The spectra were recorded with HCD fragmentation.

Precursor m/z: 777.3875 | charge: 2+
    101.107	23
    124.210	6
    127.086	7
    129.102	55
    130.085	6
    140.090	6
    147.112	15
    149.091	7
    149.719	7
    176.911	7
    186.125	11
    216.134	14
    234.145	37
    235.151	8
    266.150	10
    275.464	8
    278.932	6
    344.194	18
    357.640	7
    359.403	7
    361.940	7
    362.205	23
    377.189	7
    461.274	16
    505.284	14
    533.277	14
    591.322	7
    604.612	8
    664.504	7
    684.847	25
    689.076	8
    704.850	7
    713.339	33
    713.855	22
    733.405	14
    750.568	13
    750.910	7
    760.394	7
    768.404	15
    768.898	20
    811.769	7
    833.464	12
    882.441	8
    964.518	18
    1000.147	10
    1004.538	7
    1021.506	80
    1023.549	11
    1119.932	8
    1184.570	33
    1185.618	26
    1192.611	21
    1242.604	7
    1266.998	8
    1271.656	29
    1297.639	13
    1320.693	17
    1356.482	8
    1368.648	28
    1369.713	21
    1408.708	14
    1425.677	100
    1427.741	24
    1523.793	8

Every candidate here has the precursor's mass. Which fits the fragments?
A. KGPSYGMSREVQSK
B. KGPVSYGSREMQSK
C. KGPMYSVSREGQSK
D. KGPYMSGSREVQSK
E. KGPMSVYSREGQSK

A. Matching the b and y ions to the spectrum gives 12 for A, 7 for B, 7 for C, 9 for D and 7 for E.

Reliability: 99%
Annotation: 1425.68 -> y13 | 1021.51 -> y9 | 129.10 -> y1-H2O | 234.15 -> y2 | 1184.57 -> y10 | 713.34 -> y13 2+ | 1368.65 -> y12 | 362.21 -> y3 | 101.11 -> a1 | 344.19 -> y3-H2O | 461.27 -> y4 | 147.11 -> y1 | 216.13 -> y2-H2O | 533.28 -> b5 | 833.46 -> y7 | 186.13 -> b2 | 266.15 -> b3-NH3 | 130.09 -> y1-NH3